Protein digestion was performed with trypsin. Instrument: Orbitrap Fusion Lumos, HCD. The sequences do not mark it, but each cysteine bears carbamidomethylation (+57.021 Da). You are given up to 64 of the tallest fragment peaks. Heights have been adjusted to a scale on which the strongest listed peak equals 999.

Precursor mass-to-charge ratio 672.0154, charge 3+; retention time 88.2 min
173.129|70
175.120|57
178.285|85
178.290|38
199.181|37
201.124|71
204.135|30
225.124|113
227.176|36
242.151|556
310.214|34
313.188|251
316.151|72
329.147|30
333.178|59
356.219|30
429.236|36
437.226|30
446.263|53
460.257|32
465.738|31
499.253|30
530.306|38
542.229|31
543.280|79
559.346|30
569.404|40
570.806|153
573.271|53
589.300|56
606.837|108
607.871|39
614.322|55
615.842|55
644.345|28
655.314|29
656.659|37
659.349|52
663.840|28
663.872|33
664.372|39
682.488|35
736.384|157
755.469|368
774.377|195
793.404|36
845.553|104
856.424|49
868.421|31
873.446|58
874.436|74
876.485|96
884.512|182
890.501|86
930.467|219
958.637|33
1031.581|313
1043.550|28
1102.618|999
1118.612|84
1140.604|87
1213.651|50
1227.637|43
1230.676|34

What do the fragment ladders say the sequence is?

The precursor has m/z 672.0154 and charge 3+, which gives a neutral mass of 2013.024 Da.

Starting from water plus a proton (19.018), the y series reads from the C-terminus:
y1 175.120: +156.102 = R
y 530.306: +355.186 = residues left unassigned
y 659.349: +129.043 = E
y 774.377: +115.028 = D
y 873.446: +99.069 = V
y 930.467: +57.021 = G
y 1043.550: +113.083 = L/I
y 1140.604: +97.054 = P
y 1227.637: +87.033 = S
Mass difference, last y ion to MH+: 786.39 = residues left unassigned

For the b series, read from the N-terminus and start from a proton (1.007):
b2 201.124: +200.117 = a gap, perhaps L/I + S, or T + V
b3 316.151: +115.027 = D
b4 429.236: +113.085 = L/I
b5 543.280: +114.044 = N
b 874.436: +331.156 = residues left unassigned

Joining the ladders at b 543.280 and y 1227.637: 244.12 = a gap, perhaps F + P, or L/I + M

From these steps alone: {200.117}DLN{244.12}SPLGVDE{355.186}R. Leu and Ile weigh the same, so both are written L.

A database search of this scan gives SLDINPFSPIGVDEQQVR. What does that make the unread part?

200.117: SL, 200.116 by calculation
244.12: PF, 244.121 by calculation
355.186: QQV, 355.186 by calculation
Peptide mass: 2013.017 Da (calculated).

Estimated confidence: 0.99
Peak identities:
930.467	y8
774.377	y6
736.384	y13^2
570.806	y10^2
1140.604	y10
543.280	b5
874.436	b8
316.151	b3
201.124	b2
173.129	a2
873.446	y7
175.120	y1
614.322	y11^2
659.349	y5
856.424	b8-H2O
1227.637	y11
530.306	y4
793.404	y14^2
429.236	b4
465.738	y8^2
437.226	y7^2
1043.550	y9